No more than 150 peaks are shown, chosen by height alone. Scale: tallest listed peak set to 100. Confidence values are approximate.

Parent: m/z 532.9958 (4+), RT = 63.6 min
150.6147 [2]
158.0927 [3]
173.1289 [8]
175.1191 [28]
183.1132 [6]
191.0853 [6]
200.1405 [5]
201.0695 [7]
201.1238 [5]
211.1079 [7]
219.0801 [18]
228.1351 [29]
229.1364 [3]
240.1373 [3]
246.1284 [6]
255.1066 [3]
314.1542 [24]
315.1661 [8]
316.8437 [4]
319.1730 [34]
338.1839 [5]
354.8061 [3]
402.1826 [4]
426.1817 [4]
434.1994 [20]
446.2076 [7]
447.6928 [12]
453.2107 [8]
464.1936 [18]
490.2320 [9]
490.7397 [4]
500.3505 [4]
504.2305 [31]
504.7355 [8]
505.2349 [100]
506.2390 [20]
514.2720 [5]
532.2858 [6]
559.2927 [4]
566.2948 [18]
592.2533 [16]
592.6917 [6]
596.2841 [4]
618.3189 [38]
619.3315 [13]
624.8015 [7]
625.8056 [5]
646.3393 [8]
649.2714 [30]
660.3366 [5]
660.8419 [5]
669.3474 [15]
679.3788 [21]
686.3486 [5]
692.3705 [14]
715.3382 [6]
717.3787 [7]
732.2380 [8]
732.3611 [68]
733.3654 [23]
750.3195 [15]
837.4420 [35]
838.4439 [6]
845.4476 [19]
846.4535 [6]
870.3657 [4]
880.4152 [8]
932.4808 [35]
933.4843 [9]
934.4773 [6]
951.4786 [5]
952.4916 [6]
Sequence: GVMMHHSNLIAGMTGQC(+57.02)ER, 0.99
Mods: carbamidomethylation on C17 | Calculated mass: 2127.9435 Da | Precursor error: +5.0 ppm | Bonds covered: 8 of 18 | Protein: Long-chain-fatty-acid--CoA ligase 4 (Acsl4, Q9QUJ7) | Location: 287-305 | Organism: Mus musculus | Measured neutral mass: 2127.954 Da | Order taken from the database: G1-N8, I10-G12, C17-E18
Identified fragments: 158.0927 y1-NH3, 175.1191 y1, 447.6928 b8 2+, 464.1936 y3, 504.2305 b9 2+, 504.7355 b9 2+ iso1, 592.2533 y4, 624.8015 b12 2+, 649.2714 y5, 750.3195 y6

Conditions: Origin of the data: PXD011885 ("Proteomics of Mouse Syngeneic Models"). Sampled organism(s): Mus musculus. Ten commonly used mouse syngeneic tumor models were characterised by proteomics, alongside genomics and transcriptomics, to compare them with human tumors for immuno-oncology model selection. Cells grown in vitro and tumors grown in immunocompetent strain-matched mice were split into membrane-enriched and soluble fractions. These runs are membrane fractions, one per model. Conditions of this sample: strain: F9; tumor type: teratocarcinoma; extract: membrane-enriched fraction. Protein digestion was performed with trypsin. Setup: Q Exactive, HCD.